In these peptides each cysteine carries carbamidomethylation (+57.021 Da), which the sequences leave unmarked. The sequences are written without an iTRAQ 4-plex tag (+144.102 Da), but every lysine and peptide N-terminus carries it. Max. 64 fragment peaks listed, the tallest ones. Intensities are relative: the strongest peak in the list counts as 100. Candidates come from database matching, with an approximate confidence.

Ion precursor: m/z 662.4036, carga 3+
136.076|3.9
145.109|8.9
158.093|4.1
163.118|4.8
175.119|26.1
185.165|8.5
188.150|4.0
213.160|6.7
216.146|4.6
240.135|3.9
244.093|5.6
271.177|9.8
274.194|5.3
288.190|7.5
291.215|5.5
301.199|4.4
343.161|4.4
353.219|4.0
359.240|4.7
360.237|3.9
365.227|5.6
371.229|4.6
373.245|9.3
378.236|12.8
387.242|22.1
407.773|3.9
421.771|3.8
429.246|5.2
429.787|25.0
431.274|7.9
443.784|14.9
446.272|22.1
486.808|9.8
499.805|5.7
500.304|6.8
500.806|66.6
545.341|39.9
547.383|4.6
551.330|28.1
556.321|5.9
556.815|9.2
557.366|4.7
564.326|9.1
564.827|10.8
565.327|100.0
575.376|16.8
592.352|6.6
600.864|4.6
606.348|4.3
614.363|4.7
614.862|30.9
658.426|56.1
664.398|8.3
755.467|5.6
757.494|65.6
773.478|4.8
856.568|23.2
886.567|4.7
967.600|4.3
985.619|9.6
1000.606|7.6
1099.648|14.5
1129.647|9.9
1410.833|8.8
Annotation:
145.109  intact tag
158.093  y1-NH3
175.119  y1
185.165  internal VI-CO
188.150  a1
213.160  internal VI
216.146  b1
244.093  internal NE
271.177  y2-NH3
288.190  b3++
343.161  internal NEV
359.240  y3
360.237  internal SK
371.229  internal IVSA
378.236  b5-H2O++
387.242  b5++
429.246  y4-NH3
443.784  b6++
446.272  y4
500.806  b7++
545.341  y5
547.383  a3
556.321  b8-H2O++
556.815  b8-NH3++
557.366  b3-H2O
565.327  b8++
575.376  b3
606.348  b9-NH3++
614.862  b9++
658.426  y6
664.398  b10++
755.467  b5-H2O
757.494  y7
773.478  b5
856.568  y8
886.567  b6
967.600  y9-H2O
1000.606  b7
1099.648  y10
1129.647  b8
1410.833  y13
Sequence: ASKPTLNEVVIVSAIR (99%)
Modified residues: only the fixed ones
Cleavages seen: 12 of 15
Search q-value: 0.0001
Source protein: Acetyl-CoA acetyltransferase, mitochondrial (Acat1, Q8QZT1)
Observed mass: 1984.189 Da
Cleavage: one end was not made by the enzyme
Order not fixed by the main ion series: S2-K3, P4-T5, A14-I15

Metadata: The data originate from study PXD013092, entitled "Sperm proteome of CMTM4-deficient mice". The sample comes from Mus musculus. Conditions of this sample: material: sperm; itraq mix: Cmtm4 knockout and wild type. Protease for the digest: trypsin. The spectra were recorded on Q Exactive.